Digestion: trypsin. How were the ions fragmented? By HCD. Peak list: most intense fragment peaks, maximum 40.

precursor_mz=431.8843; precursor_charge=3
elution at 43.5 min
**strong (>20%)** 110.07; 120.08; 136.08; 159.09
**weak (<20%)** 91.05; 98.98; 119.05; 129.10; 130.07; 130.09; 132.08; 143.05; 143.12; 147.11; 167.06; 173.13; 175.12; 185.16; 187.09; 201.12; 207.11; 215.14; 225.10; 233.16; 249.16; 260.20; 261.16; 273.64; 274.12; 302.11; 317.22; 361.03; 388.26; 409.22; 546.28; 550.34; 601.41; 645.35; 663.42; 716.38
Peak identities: {"y1+ +R": 175.12, "y3+ +SF": 409.22, "y4+ +H": 546.28, "y4++": 273.64, "y5+ +V": 645.35, "y6+ +A": 716.38, "a2+": 249.16, "internal HS": 225.10, "internal DW-CO": 274.12, "internal DW": 302.11, "imm. H": 110.07, "imm. F": 120.08, "imm. Y": 136.08, "imm. W": 159.09}
Proposed peptides:
#1 YLDWAVHSFR: secure, 99%
Monoisotopic mass: 1292.6302 Da
Precursor mass error: +0.7 ppm
Share of listed intensity explained: 64%
Precursor neutral mass: 1292.631 Da
Specificity: one end was not made by the enzyme